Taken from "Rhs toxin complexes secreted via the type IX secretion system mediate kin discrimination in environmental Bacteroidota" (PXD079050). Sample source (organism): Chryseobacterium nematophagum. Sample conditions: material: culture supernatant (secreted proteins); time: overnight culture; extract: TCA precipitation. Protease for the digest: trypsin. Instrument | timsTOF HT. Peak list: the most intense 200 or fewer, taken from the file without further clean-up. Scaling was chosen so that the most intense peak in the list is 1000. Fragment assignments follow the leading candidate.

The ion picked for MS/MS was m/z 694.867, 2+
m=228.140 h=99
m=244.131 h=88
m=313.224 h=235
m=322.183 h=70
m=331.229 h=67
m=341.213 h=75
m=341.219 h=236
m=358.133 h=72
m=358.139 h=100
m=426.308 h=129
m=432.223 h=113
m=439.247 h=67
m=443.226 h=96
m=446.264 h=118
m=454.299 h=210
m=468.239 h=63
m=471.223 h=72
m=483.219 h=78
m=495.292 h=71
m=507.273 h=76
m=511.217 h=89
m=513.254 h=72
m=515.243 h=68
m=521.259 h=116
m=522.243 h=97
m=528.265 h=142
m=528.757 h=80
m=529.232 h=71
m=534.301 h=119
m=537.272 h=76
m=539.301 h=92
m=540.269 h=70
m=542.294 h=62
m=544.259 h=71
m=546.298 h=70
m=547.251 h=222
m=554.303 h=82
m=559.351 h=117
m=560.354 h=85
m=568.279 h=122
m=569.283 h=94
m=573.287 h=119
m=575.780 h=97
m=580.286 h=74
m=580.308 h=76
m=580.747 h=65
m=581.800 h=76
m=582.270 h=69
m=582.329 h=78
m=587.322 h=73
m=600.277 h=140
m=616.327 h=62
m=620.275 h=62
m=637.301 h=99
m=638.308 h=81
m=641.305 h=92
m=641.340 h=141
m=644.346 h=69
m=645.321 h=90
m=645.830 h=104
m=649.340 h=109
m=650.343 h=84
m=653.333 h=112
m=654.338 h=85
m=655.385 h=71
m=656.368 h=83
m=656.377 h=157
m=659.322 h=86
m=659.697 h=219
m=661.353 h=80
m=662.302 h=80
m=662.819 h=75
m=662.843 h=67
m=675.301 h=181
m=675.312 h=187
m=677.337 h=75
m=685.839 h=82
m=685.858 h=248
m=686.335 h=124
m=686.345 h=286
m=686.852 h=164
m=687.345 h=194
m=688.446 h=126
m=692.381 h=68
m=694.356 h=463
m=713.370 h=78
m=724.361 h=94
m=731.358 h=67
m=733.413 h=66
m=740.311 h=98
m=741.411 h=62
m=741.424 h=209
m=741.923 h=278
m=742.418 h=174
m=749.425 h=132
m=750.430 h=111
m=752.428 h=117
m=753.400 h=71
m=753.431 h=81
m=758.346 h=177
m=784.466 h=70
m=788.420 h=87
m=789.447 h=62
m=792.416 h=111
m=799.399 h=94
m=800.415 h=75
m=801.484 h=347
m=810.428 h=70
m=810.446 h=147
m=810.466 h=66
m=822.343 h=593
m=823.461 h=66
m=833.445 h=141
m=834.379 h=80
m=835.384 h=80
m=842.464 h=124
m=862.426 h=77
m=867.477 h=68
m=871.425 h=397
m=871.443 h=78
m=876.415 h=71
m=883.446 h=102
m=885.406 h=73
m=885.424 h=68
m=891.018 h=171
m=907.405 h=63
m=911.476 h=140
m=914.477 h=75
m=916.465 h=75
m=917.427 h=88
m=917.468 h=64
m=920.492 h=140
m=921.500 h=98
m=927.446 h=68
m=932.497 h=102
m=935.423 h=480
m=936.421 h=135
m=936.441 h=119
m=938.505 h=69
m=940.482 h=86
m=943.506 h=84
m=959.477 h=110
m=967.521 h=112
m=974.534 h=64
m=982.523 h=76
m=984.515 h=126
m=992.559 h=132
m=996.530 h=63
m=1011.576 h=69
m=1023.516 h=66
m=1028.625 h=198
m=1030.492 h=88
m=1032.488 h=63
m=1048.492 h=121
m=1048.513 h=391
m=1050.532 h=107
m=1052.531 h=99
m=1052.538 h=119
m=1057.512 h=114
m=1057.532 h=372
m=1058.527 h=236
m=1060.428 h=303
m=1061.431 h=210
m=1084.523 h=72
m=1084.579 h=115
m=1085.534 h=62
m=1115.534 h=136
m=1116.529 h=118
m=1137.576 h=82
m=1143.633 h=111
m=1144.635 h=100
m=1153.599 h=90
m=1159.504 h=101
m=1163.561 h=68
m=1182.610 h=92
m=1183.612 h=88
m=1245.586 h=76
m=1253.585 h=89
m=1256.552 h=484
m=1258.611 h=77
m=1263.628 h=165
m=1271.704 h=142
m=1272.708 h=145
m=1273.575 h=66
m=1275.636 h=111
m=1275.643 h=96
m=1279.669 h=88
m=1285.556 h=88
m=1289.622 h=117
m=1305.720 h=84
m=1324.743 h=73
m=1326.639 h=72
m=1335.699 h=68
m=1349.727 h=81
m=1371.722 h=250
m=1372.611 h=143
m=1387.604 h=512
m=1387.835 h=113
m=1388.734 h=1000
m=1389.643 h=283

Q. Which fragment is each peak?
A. y4 (432.22); y5 +D (547.25); y6 +Q (675.30); y7 +M(+15.99) (822.34); y8 +L (935.42); y9 +I (1048.51); y12 +GGL (1275.64); b4 (341.22); b5 +I (454.30); b8 +LM(+15.99)Q (842.46); y5-H2O (529.23); y7-CH4SO (758.35); y8-CH4SO (871.43); y8-H2O (917.43); y9-CH4SO (984.52); y9-H2O (1030.49); y12-NH3 (1258.61); b9-NH3 (940.48); a4 (313.22); a5 (426.31); parent-H2O²⁺ (685.86); parent-NH3²⁺ (686.35); parent-NH3²⁺ 13C (686.85); y8 13C (936.42)

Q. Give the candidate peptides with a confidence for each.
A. IGGLILM(+15.99)QDDAAR
Estimated probability: 99%
Probably mixed in: NADGIKPIQDNINKIDAIK [z=3] - b4 (358.14); y4 (446.26); b5 (471.22); y7 (801.48); b10 (1052.54); y10 (1143.63); y11 (1271.70); b12 (1279.67)